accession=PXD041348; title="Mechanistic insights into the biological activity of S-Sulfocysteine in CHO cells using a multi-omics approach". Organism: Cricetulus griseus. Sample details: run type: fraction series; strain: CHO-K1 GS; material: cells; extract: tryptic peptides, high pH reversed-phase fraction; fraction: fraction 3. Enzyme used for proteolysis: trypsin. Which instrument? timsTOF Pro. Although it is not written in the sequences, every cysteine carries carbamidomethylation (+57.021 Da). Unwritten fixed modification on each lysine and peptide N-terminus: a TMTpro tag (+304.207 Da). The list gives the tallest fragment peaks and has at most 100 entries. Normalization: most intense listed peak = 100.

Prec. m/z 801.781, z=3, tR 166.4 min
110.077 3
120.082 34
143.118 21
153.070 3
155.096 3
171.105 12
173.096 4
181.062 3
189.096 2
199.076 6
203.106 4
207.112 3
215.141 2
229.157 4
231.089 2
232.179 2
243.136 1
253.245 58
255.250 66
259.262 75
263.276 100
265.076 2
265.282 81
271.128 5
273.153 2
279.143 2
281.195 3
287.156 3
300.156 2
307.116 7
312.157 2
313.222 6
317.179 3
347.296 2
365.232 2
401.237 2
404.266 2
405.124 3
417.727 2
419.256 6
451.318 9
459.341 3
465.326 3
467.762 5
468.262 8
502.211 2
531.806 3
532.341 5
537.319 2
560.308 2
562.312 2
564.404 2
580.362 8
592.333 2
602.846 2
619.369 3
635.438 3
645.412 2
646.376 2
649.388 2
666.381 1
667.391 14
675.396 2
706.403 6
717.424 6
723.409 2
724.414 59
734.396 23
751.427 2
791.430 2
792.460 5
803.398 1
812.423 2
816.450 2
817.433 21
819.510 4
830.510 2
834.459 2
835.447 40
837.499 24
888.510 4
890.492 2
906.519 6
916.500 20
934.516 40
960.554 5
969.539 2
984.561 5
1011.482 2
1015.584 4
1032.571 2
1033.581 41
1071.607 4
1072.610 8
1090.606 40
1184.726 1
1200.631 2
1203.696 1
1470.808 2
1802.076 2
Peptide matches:
* NLSDTVVGLESFIGSEK: 0.99
Cleavages seen: 16 of 16; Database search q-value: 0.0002; Taxon: Cricetulus griseus; Observed mass: 2402.321 Da; Order not fixed by the main ion series: none
Ion assignments: y1 = 451.318, y2 = 580.362, y3 = 667.391, y4 = 724.414, y5 = 837.499, y6 = 984.561, y7 = 1071.607, y8 = 1200.631, b1 = 419.256, b2 = 532.341, b3 = 619.369, b4 = 734.396, b5 = 835.447, b6 = 934.516, b7 = 1033.581, b8 = 1090.606, b9 = 1203.696, y3-H2O = 649.388, y4-H2O = 706.403, b5-H2O = 817.433, b6-H2O = 916.500, b7-H2O = 1015.584, a6 = 906.519, int GLE = 300.156, F immonium = 120.082